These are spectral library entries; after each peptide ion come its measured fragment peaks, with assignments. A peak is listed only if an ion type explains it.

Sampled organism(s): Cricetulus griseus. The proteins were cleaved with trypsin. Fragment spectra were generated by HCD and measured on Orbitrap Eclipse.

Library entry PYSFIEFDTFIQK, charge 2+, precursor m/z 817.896
215.1389 7 internal-IE-CO
233.1278 100 a2
235.1066 4 internal-SF
243.1344 6 internal-IE
251.1027 5 internal-YS
257.1602 9 y2-H2O
258.1423 18 y2-NH3
261.1230 45 b2
275.1708 16 y2
330.1419 15 b3-H2O
348.1533 41 b3
388.2538 15 y3
467.2276 14 a4
477.2125 20 b4-H2O
495.2219 18 b4
535.3201 11 y4
580.3135 7 a5
608.3041 6 b5
636.3719 16 y5
737.3576 6 b6
751.3919 15 y6
808.9006 6 precursor-H2O 2+
898.4645 28 y7
999.4532 4 b8
1009.4924 4 y8-H2O
1027.5037 42 y8
1082.4926 5 b9-H2O
1100.5129 5 b9
1140.5850 26 y9
1287.6597 12 y10
1374.6899 46 y11
1537.7693 9 y12
1538.7689 9 y12 13C
P(correct): 0.90

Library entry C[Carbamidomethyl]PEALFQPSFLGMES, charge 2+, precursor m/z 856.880
161.0739 21 internal-GM-CO
189.0687 17 internal-GM
217.0814 85 y2-H2O
233.0962 11 internal-ME-CO
235.0924 28 y2
261.0900 23 internal-ME
261.1577 11 internal-LF
318.1119 16 internal-GME
366.1306 12 y3
387.1343 14 b3
458.1672 44 b4
502.2621 23 internal-PSFLG
543.2581 14 a5
571.2534 54 b5
718.3229 45 b6
828.3832 11 b7-H2O
846.3789 100 b7
867.3976 25 y8
1012.4543 33 b9-H2O
1030.4701 19 b9
1159.5199 12 b10-H2O
1177.5363 29 b10
1290.6407 10 b11
1347.6329 18 b12
P(correct): 0.99

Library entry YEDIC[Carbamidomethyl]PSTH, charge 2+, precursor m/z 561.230
133.0425 6 C(cam) immonium
136.0752 100 Y immonium
156.0764 21 y1
239.1128 5 y2-H2O
257.1240 9 y2
265.1174 51 a2
293.1129 22 b2
344.1540 4 y3
389.1474 5 internal-DIC[Carbamidomethyl]
408.1391 25 b3
423.1963 5 y4-H2O
441.2077 44 y4
583.2236 6 y5-H2O
601.2379 21 y5
714.3181 8 y6
829.3474 27 y7
940.3727 4 y8-H2O
958.3812 8 y8
P(correct): 0.99

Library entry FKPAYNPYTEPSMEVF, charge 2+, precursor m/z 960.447
166.0856 35 y1
265.1550 50 y2
276.1704 46 b2
298.1233 19 internal-PSM-H2O
316.1336 17 internal-PSM
332.1603 26 internal-PAY
348.1195 17 internal-SME
445.1730 95 internal-EPSM
544.2418 62 internal-PSMEV
689.3156 25 b12-H2O 2+
704.3451 33 b6-NH3
709.3247 49 y6
721.3652 22 b6
755.3521 18 b13-NH3 2+
820.3710 17 y7-H2O
828.3717 20 b14 2+
981.4922 18 b8
1082.5206 28 b9
1193.5532 19 b10-H2O
1194.5491 27 b10-NH3
1199.5343 20 y10
1211.5684 100 b10
1395.6587 28 b12
1526.6897 17 b13
1527.7014 19 b13 13C
1655.7593 41 b14
P(correct): 0.99